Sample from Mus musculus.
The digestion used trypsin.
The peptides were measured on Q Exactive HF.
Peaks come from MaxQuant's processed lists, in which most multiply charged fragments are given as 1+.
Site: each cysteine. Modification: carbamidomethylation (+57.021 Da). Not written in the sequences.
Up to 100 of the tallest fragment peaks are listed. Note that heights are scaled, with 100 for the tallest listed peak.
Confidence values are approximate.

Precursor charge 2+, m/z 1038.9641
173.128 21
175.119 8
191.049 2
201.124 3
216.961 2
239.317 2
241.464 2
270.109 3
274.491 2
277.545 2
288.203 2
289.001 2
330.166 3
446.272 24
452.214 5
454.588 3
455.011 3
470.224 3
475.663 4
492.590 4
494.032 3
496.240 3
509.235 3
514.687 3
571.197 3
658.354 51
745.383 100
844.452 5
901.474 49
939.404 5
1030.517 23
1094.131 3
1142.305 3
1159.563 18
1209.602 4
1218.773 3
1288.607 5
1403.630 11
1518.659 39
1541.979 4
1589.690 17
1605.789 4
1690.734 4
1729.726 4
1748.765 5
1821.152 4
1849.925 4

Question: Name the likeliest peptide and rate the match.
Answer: SIEGTADDEEEGVSPDSAIR (0.99)

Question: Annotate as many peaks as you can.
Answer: 175.119 (y1) | 288.203 (y2) | 446.272 (y4) | 658.354 (y6) | 745.383 (y7) | 844.452 (y8) | 901.474 (y9) | 1030.517 (y10) | 1159.563 (y11) | 1288.607 (y12) | 1403.630 (y13) | 1518.659 (y14) | 1589.690 (y15) | 1690.734 (y16) | 201.124 (b2) | 330.166 (b3) | 470.224 (b5-H2O) | 173.128 (a2)

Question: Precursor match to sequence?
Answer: The error is +0.3 ppm relative to the theoretical m/z of 1038.9638.

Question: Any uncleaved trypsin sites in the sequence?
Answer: There are none.

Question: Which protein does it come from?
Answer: Sister chromatid cohesion protein PDS5 homolog A (Pds5a, Q6A026), residues 637 to 656.

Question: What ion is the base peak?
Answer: m/z 745.383 = y7; the last 7 residues (SPDSAIR), charge 1+.